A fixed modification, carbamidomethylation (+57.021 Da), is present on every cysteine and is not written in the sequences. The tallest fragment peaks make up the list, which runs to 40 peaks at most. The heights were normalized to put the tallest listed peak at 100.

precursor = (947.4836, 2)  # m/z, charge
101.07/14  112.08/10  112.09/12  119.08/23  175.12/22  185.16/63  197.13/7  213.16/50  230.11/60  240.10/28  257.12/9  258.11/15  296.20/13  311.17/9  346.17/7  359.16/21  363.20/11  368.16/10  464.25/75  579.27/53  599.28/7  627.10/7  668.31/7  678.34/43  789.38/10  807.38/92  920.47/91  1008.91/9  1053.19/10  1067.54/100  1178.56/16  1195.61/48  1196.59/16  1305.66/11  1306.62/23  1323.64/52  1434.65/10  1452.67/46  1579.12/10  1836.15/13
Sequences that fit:
1. VLTQEQQFIEVDTTSR, firm
Share of listed intensity explained: 83%
Cleavages seen: 11 of 15
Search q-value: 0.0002
Residues the ladder does not order: V1-L2, T3-E5, T14-S15
Labelled peaks: 101.07 (imm(Q)) | 112.09 (imm(R-NH3)) | 175.12 (y1) | 185.16 (a2) | 213.16 (b2) | 230.11 (int(TQ)) | 240.10 (int(QE-H2O)) | 257.12 (int(QQ)) | 258.11 (int(QE)) | 296.20 (b3-H2O) | 346.17 (y3-NH3) | 359.16 (int(TQE)) | 363.20 (y3) | 464.25 (y4) | 579.27 (y5) | 678.34 (y6) | 789.38 (y7-H2O) | 807.38 (y7) | 920.47 (y8) | 1067.54 (y9) | 1178.56 (y10-NH3) | 1195.61 (y10) | 1305.66 (y11-H2O) | 1306.62 (y11-NH3) | 1323.64 (y11)

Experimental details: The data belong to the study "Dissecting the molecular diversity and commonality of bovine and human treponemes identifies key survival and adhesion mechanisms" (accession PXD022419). Sample details: organism: Treponema pedis; material: cell pellet. Digestion was done with trypsin. Instrument: Q Exactive.